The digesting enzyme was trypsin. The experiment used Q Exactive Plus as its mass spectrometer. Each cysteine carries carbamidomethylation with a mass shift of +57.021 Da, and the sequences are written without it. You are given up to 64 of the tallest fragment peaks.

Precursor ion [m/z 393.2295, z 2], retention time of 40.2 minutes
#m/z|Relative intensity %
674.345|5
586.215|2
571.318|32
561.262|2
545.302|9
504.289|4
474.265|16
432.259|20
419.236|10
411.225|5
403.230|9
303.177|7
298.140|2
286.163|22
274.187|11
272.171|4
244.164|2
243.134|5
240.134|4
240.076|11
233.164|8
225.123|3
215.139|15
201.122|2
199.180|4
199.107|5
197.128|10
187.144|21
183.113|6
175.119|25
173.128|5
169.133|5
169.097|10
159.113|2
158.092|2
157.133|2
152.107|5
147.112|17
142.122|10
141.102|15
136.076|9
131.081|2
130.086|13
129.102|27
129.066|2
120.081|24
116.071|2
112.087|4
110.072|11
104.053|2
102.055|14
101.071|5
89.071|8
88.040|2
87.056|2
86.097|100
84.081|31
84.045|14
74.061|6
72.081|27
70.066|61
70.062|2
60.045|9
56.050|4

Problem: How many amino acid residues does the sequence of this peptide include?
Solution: The peptide has 7 residues.

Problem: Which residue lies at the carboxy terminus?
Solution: The residue is arginine (R).

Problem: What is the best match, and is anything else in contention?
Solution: LTPAEVR (prob. 95%)

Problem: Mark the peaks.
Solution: 70.07 immonium P; 72.08 immonium V; 74.06 immonium T; 84.05 immonium E-H2O; 86.10 immonium L/I; 102.06 immonium E; 112.09 immonium R-NH3; 141.10 int. PA-CO; 158.09 y1-NH3; 169.10 int. PA; 175.12 y1; 187.14 a2; 197.13 b2-H2O; 199.11 int. TP; 215.14 b2; 274.19 y2; 286.16 y5++; 298.14 int. PAE; 403.23 y3; 474.27 y4; 571.32 y5

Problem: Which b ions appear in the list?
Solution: b2.